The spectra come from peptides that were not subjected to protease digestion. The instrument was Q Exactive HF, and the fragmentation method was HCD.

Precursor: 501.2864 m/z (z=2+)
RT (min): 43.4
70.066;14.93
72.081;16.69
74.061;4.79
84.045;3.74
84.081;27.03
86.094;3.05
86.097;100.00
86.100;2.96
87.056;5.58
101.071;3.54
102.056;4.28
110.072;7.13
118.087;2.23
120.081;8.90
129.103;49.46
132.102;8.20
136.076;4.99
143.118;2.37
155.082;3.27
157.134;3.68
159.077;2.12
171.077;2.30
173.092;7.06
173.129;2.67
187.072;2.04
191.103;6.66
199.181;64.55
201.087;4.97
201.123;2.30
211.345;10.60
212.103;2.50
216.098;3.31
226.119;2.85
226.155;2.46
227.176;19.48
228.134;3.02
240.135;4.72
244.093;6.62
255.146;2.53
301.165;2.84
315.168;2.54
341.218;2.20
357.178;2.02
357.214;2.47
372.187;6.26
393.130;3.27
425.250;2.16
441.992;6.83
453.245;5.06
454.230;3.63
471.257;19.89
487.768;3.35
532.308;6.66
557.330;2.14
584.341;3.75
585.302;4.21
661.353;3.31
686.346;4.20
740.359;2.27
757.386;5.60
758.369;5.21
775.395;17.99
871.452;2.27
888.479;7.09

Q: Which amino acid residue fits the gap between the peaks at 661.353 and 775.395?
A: A difference of 114.042 is observed; it matches asparagine (N), residue mass 114.043.

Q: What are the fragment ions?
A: y2 +TA 191.10 | y5 +KVN 532.31 | y6 +E 661.35 | y7 +N 775.40 | y8 +L 888.48 | b2 +IL 227.18 | b3 +N 341.22 | y2-H2O 173.09 | y7-H2O 757.39 | y7-NH3 758.37 | y8-NH3 871.45 | a2 199.18 | int(NT) 216.10 | int(LN) 228.13 | int(NE) 244.09 | int(VNT) 315.17 | int(LNE) 357.18 | int(EKV) 357.21 | int(NEK) 372.19 | int(NEKV) 471.26 | imm. V 72.08 | imm. T 74.06 | imm. E-H2O 84.05 | imm. K-NH3 84.08 | imm. L/I 86.10 | imm. N 87.06 | imm. E 102.06

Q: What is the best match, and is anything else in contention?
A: ILNEKVNTA (90%); LLNEKATNV (10%)

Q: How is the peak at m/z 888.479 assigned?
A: That's y8 at m/z 888.479, in other words the last 8 residues (LNEKVNTA), charge 1+.